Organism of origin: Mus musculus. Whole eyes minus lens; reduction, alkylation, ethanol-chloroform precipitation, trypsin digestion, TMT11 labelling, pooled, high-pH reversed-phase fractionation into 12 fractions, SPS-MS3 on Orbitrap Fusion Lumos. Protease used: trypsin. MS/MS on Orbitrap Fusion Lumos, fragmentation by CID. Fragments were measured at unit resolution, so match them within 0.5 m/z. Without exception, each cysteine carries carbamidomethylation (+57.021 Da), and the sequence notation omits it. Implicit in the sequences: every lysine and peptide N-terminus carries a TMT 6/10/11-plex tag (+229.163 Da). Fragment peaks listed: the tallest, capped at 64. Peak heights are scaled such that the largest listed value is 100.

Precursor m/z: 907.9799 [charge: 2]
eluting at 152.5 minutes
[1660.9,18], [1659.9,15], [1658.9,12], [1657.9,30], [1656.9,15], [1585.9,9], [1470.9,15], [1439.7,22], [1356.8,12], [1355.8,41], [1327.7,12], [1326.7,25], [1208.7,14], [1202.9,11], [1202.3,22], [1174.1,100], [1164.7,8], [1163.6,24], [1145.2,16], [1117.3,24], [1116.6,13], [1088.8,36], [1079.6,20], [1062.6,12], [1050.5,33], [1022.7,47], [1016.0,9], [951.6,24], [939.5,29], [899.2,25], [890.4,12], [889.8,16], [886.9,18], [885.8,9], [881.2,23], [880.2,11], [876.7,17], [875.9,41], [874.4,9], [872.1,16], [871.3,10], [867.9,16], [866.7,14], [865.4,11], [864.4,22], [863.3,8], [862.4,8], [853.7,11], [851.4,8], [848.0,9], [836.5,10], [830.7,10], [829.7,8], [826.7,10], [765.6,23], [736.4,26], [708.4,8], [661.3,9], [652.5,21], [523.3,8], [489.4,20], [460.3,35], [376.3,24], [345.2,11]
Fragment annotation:
m/z 376.3: y1 +K
m/z 489.4: y2 +L
m/z 652.5: y3 +Y
m/z 765.6: y4 +L
m/z 951.6: y6 +GE
m/z 1079.6: y7 +Q
m/z 1208.7: y8 +E
m/z 1355.8: y9 +F
m/z 1470.9: y10 +D
m/z 345.2: b1 +N(deam)
m/z 460.3: b2 +D
m/z 736.4: b4 +FE
m/z 864.4: b5 +Q
m/z 1050.5: b7 +GE
m/z 1163.6: b8 +L
m/z 1326.7: b9 +Y
m/z 1439.7: b10 +L
m/z 708.4: a4
m/z 899.2: parent-H2O(2+)
m/z 865.4: b5 iso1
m/z 1164.7: b8 iso1
m/z 1327.7: b9 iso1
m/z 1356.8: y9 iso1
Best match: N(deam)DFEQGELYLK, 0.99
Modified residues: deamidation on N1; Calculated mass: 1813.9504 Da; Backbone bonds with an ion: 9 of 10; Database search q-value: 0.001; From protein: Serine beta-lactamase-like protein LACTB, mitochondrial (Lactb, Q9EP89); Residues: 289-299; Measured neutral mass: 1813.945 Da